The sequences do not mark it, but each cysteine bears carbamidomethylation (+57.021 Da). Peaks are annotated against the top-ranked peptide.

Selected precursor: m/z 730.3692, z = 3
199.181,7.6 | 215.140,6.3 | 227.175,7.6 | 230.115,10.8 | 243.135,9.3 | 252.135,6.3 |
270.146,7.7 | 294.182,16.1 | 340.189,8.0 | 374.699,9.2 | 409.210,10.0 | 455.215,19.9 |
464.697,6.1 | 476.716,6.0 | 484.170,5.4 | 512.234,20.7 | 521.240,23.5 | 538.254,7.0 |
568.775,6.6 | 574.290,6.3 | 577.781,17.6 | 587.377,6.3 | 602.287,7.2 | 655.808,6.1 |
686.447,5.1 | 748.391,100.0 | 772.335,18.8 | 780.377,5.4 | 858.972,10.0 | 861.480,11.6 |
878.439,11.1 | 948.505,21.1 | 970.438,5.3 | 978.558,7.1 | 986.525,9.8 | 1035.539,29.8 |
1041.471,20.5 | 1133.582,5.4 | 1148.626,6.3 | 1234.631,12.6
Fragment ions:
  215.140 int. LE-28
  243.135 int. LE
  252.135 int. PTA-18
  270.146 int. PTA
  294.182 y2
  340.189 int. PLE
  374.699 y6(2+)
  409.210 y3
  455.215 int. PLED
  476.716 b9-18(2+)
  512.234 b10-18(2+)
  521.240 b10(2+)
  538.254 y4
  568.775 b11-18(2+)
  577.781 b11(2+)
  602.287 int. PLEDF
  655.808 b13-18(2+)
  748.391 y6
  772.335 b7
  861.480 y7
  948.505 y8
  970.438 b9
  1035.539 y9
  1041.471 b10
  1148.626 y10
Leading candidate: GTSEHM(ox)LPTALSSLPLEDFK [0.99]
Modifications: oxidation on M6
Monoisotopic mass: 2188.0722 Da
Share of listed intensity explained: 77%
Cleavages seen: 10 of 19
From protein: THAP domain-containing protein 2 (THAP2, Q9H0W7)
Protein positions: 185-204

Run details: In terms of species, the sample is from Homo sapiens. Digestion of the proteins employed trypsin. Fragmentation mode: HCD.